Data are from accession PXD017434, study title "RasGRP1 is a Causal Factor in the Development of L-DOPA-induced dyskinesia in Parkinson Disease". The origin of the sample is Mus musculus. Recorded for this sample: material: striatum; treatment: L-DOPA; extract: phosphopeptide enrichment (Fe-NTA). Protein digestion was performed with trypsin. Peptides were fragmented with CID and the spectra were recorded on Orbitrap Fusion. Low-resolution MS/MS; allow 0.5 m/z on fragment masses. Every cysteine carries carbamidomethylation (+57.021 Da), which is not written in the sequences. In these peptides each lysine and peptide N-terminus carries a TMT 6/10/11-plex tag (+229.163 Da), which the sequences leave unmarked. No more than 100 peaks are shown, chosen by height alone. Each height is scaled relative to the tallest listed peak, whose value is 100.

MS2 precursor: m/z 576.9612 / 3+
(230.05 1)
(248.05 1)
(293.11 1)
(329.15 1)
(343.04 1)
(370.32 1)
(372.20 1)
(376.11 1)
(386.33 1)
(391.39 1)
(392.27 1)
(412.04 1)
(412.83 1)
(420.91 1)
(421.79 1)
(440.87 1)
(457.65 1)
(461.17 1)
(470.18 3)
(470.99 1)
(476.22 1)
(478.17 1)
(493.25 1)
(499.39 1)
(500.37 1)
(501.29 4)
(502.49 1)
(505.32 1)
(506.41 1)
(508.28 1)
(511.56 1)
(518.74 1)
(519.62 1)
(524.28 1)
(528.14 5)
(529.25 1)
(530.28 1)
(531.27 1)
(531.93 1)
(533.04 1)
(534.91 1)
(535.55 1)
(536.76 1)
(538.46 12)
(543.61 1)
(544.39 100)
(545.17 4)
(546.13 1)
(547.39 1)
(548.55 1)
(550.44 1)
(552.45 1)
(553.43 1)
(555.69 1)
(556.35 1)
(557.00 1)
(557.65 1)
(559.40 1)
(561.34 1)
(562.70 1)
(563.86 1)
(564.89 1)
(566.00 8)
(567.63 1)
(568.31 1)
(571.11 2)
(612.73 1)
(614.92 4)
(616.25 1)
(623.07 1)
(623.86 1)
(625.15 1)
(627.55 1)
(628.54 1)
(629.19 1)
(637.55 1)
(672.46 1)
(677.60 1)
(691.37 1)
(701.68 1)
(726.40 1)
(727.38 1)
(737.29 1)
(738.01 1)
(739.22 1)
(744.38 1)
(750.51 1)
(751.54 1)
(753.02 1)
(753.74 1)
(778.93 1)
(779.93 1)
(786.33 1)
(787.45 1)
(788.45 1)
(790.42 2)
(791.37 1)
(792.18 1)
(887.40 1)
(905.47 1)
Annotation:
614.92: y8++
501.29: b2 +RD
470.18: b5++ +S(+79.97)RD
566.00: y8-H3PO4++
544.39: prec-H3PO4+++
Top hit: RDS(+79.97)RDVGEEK
Assignment confidence: strong, 90%
Modifications: phosphorylation on S3
Formula: C62[13C]8H120N19[15N]2O27P
Calculated monoisotopic mass: 1727.8609 Da
Intensity explained: 67%
Bonds covered: 2 of 9
Protein: Ankyrin-1 (Ank1, Q02357)
Taxon: Mus musculus
Residues the ladder does not order: R1-D2, S3-D5, V6-K10